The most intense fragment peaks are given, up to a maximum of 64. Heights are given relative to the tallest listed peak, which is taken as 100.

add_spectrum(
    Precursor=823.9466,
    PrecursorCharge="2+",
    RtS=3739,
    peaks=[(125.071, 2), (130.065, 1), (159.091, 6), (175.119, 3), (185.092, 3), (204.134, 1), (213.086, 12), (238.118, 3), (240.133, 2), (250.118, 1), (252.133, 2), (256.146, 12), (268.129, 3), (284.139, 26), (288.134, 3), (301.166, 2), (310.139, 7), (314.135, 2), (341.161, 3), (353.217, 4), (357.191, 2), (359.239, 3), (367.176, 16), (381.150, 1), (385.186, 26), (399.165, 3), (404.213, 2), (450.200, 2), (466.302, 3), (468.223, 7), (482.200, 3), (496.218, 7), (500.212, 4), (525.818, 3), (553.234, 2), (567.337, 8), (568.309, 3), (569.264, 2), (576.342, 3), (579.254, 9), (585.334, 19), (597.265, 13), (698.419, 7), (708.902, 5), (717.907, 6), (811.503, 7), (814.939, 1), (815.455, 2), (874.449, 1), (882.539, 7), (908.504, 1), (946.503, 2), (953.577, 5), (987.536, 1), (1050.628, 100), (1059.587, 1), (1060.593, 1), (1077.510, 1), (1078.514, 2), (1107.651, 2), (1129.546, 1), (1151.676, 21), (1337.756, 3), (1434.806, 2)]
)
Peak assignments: [(175.119, "y1 +R"), (359.239, "y3 +AL"), (585.334, "y5 +PE"), (698.419, "y6 +I"), (811.503, "y7 +L"), (882.539, "y8 +A"), (953.577, "y9 +A"), (1050.628, "y10 +P"), (525.818, "y10++"), (1151.676, "y11 +T"), (576.342, "y11++"), (1337.756, "y12 +W"), (1434.806, "y13 +P"), (717.907, "y13++"), (213.086, "b2 +PD"), (310.139, "b3 +P"), (496.218, "b4 +W"), (597.265, "b5 +T"), (568.309, "y5-NH3"), (567.337, "y11-H2O++"), (708.902, "y13-H2O++"), (579.254, "b5-H2O"), (185.092, "a2"), (468.223, "a4"), (814.939, "precursor-H2O++"), (240.133, "PAA internal"), (256.146, "PW-CO internal"), (284.139, "PW internal"), (288.134, "WT internal"), (353.217, "PAAL internal"), (367.176, "PWT-H2O internal"), (385.186, "PWT internal"), (399.165, "DPW internal"), (466.302, "PAALI internal"), (500.212, "DPWT internal"), (159.091, "imm(W)")]
First choice: PDPWTPAALIPEALR
Estimated confidence: very strong, 99%
Other candidates: none
PTMs: none
From protein: Prolyl 3-hydroxylase 3 (P3H3, Q8IVL6)
Species: Homo sapiens
Observed mass: 1645.879 Da
Residues whose order the peaks leave open: P1-D2, P11-E12, A13-L14

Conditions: organism=Homo sapiens. Method used for fragmentation: HCD.